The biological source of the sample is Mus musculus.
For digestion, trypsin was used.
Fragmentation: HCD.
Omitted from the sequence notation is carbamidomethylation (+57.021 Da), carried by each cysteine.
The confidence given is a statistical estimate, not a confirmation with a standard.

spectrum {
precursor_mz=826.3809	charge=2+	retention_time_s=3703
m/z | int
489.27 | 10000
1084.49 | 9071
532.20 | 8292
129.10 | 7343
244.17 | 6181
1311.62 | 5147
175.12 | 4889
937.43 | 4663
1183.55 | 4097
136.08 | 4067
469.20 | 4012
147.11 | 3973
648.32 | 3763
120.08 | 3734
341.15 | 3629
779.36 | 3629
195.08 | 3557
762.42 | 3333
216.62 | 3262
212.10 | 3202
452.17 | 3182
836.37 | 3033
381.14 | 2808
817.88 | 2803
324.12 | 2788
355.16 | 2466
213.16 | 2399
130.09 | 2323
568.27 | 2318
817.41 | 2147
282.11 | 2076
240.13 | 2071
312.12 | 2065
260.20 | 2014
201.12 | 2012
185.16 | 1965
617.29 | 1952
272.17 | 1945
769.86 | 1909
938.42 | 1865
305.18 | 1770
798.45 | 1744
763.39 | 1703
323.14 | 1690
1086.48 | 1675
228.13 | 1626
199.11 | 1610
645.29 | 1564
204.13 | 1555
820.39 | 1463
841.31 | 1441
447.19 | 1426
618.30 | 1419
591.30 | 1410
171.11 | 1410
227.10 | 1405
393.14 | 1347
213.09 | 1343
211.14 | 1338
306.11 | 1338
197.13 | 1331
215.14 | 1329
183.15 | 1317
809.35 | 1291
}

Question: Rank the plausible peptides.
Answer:
1. NPEGAVFTW[+31.9898]EPSTGK (prob. 0.90)

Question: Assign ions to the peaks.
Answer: 147.11 (y1 +K), 204.13 (y2 +G), 305.18 (y3 +T), 489.27 (y5 +PS), 618.30 (y6 +E), 836.37 (y7 +W[+31.9898]), 937.43 (y8 +T), 1084.49 (y9 +F), 1183.55 (y10 +V), 1311.62 (y12 +GA), 212.10 (b2 +NP), 341.15 (b3 +E), 469.20 (b5 +GA), 568.27 (b6 +V), 129.10 (y1-H2O), 130.09 (y1-NH3), 195.08 (b2-NH3), 323.14 (b3-H2O), 324.12 (b3-NH3), 381.14 (b4-NH3), 452.17 (b5-NH3), 817.88 (parent-NH3²⁺), 171.11 (AV internal), 199.11 (PE-CO internal), 227.10 (PE internal), 228.13 (GAV internal), 355.16 (PEGA internal), 532.20 (W[+31.9898]EPS internal), 120.08 (imm(F))